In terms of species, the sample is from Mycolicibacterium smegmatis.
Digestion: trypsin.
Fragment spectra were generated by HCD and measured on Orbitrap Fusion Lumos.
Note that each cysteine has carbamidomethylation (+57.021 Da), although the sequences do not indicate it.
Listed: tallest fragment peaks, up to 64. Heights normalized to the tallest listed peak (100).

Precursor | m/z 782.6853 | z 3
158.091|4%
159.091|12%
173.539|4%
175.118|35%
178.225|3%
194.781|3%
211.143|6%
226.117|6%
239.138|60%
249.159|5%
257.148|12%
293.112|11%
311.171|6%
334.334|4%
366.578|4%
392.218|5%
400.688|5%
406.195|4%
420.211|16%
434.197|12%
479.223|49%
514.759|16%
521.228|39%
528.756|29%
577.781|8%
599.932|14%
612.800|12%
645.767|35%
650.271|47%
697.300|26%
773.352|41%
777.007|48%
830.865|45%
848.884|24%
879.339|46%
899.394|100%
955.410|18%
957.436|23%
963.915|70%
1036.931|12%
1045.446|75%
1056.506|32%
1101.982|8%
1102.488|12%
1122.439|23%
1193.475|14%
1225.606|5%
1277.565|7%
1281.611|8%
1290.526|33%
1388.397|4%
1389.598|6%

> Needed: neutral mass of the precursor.
2345.034 Da, found by subtracting 1.00728 from the m/z and multiplying the difference by 3.

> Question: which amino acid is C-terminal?
Arginine, R.

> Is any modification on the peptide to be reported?
Yes. Present: acetylation on the N-terminus.

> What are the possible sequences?
[+42.0106]-TIYEHDRVPAGWNDESGSDR
Confidence: 0.99
Alternative assignments: none in contention

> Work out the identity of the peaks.
158.091 -> y1-NH3 | 159.091 -> imm. W | 175.118 -> y1 | 226.117 -> internal-PAG | 239.138 -> b2-H2O | 257.148 -> b2 | 293.112 -> internal-YE | 392.218 -> a3 | 406.195 -> internal-IYE | 420.211 -> b3 | 434.197 -> y4 | 479.223 -> b7^2+ | 521.228 -> y5 | 528.756 -> b8^2+ | 612.800 -> b10^2+ | 645.767 -> y12^2+ | 650.271 -> y6 | 697.300 -> y18^3+ | 773.352 -> y14^2+ | 777.007 -> precursor-NH3^3+ | 830.865 -> y15^2+ | 848.884 -> b14^2+ | 879.339 -> y8 | 899.394 -> y16^2+ | 955.410 -> y17-NH3^2+ | 957.436 -> b7 | 963.915 -> y17^2+ | 1036.931 -> y18-NH3^2+ | 1045.446 -> y18^2+ | 1056.506 -> b8 | 1101.982 -> y19^2+ | 1102.488 -> y19^2+ isotope | 1122.439 -> y10 | 1193.475 -> y11 | 1281.611 -> b11 | 1290.526 -> y12 | 1389.598 -> y13